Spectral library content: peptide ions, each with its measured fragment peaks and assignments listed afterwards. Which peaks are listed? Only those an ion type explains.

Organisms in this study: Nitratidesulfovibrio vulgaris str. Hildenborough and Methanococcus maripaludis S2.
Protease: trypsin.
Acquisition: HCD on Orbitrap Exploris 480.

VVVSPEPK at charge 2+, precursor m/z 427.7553
> 102.055   0.15 <imm E>
> 129.103   1.00 <y1-H2O>
> 130.087   0.33 <y1-NH3>
> 147.113   0.42 <y1>
> 171.150   0.27 <a2>
> 199.145   0.11 <b2>
> 244.167   0.16 <y2>
> 470.264   0.14 <y4>
> 557.291   0.14 <y5>
> 656.365   0.34 <y6>
> 755.430   0.07 <y7>
Confidence in the match: 99%

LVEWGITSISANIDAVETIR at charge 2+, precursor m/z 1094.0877
> 159.092   0.09 <imm W>
> 175.119   0.12 <y1>
> 185.165   0.15 <a2>
> 213.160   0.23 <b2>
> 215.140   0.04 <IT internal>
> 229.119   0.04 <VE internal>
> 244.109   0.05 <WG internal>
> 288.135   0.05 <EW-CO internal>
> 316.131   0.05 <EW internal>
> 342.203   0.27 <b3>
> 357.192   0.07 <WGI internal>
> 373.151   0.08 <EWG internal>
> 389.255   0.10 <y3>
> 399.226   0.05 <IDAV internal>
> 458.241   0.11 <WGIT internal>
> 472.220   0.04 <VEWG internal>
> 486.236   0.10 <EWGI internal>
> 500.283   0.05 <y4-H2O>
> 518.295   0.15 <y4>
> 528.284   0.07 <b4>
> 557.311   0.07 <a5>
> 585.303   0.26 <b5>
> 670.394   0.10 <y6-H2O>
> 688.404   0.22 <y6>
> 698.391   0.16 <b6>
> 799.437   0.07 <b7>
> 803.428   0.21 <y7>
> 868.461   0.05 <b8-H2O>
> 981.545   0.06 <b9-H2O>
> 1030.557   0.23 <y9>
> 1085.568   0.05 <precursor-NH3++>
> 1101.592   0.28 <y10>
> 1188.624   1.00 <y11>
> 1301.706   0.30 <y12>
> 1388.749   0.41 <y13>
> 1489.791   0.65 <y14>
> 1602.880   0.10 <y15>
> 1659.900   0.23 <y16>
Confidence in the match: 99%

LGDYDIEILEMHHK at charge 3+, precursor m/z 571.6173
> 102.055   0.18 <imm E>
> 110.071   0.14 <imm H>
> 129.103   0.22 <y1-H2O>
> 136.076   0.49 <imm Y>
> 143.118   0.23 <a2>
> 147.113   0.12 <y1>
> 171.113   0.30 <b2>
> 173.057   0.07 <GD internal>
> 201.124   0.16 <DI-CO internal>
> 215.140   0.09 <IE-CO internal>
> 229.119   0.12 <DI internal>
> 243.135   0.13 <IE internal>
> 251.103   0.23 <DY-CO internal>
> 266.163   0.13 <y2-H2O>
> 275.127   0.12 <HH internal>
> 279.098   0.37 <DY internal>
> 284.173   0.36 <y2>
> 286.141   0.26 <b3>
> 336.120   0.12 <GDY internal>
> 358.162   0.15 <DIE internal>
> 392.184   0.07 <YDI internal>
> 394.126   0.36 <DYD internal>
> 397.705   0.07 <y6++>
> 421.231   0.25 <y3>
> 451.147   0.60 <GDYD internal>
> 454.246   0.07 <y7++>
> 471.248   0.08 <DIEI internal>
> 507.211   0.07 <DYDI internal>
> 518.766   0.09 <y8++>
> 521.224   0.12 <YDIE internal>
> 536.235   0.14 <a5>
> 546.221   0.09 <b5-H2O>
> 552.272   0.35 <y4>
> 564.231   0.35 <b5>
> 575.310   0.25 <y9++>
> 632.821   0.19 <y10++>
> 663.310   0.13 <y5-H2O>
> 677.314   0.10 <b6>
> 681.316   0.62 <y5>
> 714.356   0.20 <y11++>
> 771.873   0.11 <y12++>
> 776.391   0.09 <y6-H2O>
> 791.378   0.08 <y13-H2O++>
> 794.400   1.00 <y6>
> 800.378   0.53 <y13++>
> 806.355   0.21 <b7>
> 907.484   0.66 <y7>
> 919.447   0.09 <b8>
> 1018.522   0.20 <y8-H2O>
> 1036.527   0.96 <y8>
> 1149.608   0.20 <y9>
> 1264.644   0.19 <y10>
Confidence in the match: 99%

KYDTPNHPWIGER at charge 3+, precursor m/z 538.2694
> 110.072   0.44 <imm H>
> 136.076   0.09 <imm Y>
> 175.120   0.16 <y1>
> 212.103   0.06 <PN internal>
> 251.102   0.04 <YD-CO internal>
> 256.146   0.08 <PW-CO internal>
> 279.099   0.07 <YD internal>
> 284.141   0.12 <PW internal>
> 349.162   0.05 <PNH internal>
> 361.185   0.16 <y3>
> 379.205   0.57 <y6++>
> 428.702   0.06 <b7++>
> 438.730   0.04 <y7-H2O++>
> 447.735   0.08 <y7++>
> 474.269   0.34 <y4>
> 504.753   0.04 <y8++>
> 508.245   0.04 <b4>
> 532.594   0.16 <precursor-NH3+++>
> 544.771   0.07 <y9-NH3++>
> 553.283   0.32 <y9++>
> 595.294   0.04 <y10-NH3++>
> 603.807   0.27 <y10++>
> 652.317   0.07 <y11-H2O++>
> 652.813   0.10 <y11-NH3++>
> 660.349   0.32 <y5>
> 661.327   0.25 <y11++>
> 701.324   0.04 <b6-H2O>
> 702.316   0.08 <b6-NH3>
> 719.339   0.18 <b6>
> 733.842   0.06 <y12-H2O++>
> 734.344   0.10 <y12-NH3++>
> 742.853   0.38 <y12++>
> 757.403   1.00 <y6>
> 828.404   0.08 <a7>
> 839.374   0.08 <b7-NH3>
> 856.399   0.19 <b7>
> 894.465   0.09 <y7>
> 1008.506   0.04 <y8>
> 1105.561   0.09 <y9>
Confidence in the match: 99%